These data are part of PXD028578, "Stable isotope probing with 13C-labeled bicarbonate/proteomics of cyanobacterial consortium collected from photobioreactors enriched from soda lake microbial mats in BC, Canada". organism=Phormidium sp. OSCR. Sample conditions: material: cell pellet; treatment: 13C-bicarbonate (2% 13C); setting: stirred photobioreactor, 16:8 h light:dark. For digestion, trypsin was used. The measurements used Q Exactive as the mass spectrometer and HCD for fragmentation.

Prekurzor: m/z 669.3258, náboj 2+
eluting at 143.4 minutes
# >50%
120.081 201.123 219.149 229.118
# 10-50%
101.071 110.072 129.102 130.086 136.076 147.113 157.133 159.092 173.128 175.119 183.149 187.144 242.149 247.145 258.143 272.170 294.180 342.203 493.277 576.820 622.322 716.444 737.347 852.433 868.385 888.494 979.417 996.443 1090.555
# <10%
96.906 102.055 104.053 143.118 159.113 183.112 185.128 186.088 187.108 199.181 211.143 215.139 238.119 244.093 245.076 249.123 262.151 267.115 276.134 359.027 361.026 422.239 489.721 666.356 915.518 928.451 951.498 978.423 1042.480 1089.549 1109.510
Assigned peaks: 120.081 imm F; 201.123 a2; 229.118 b2; 129.102 y1-H2O; 868.385 y7; 979.417 y8-NH3; 147.113 y1; 242.149 int IQ; 737.347 y6; 996.443 y8; 294.180 y2; 101.071 imm Q; 130.086 y1-NH3; 622.322 y5; 342.203 b3; 493.277 y4; 489.721 y8-H2O 2+; 104.053 imm M; 245.076 int DE; 102.055 a1; 276.134 int QF; 422.239 y3
Candidate sequences:
1. EVIQMDEAQFK [0.99]
Modifications: none
Calculated mass: 1336.6333 Da
Share of listed intensity explained: 52%
Bonds covered: 9 of 10
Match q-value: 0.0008
Precursor neutral mass: 1336.637 Da
Residues the ladder does not order: E1-V2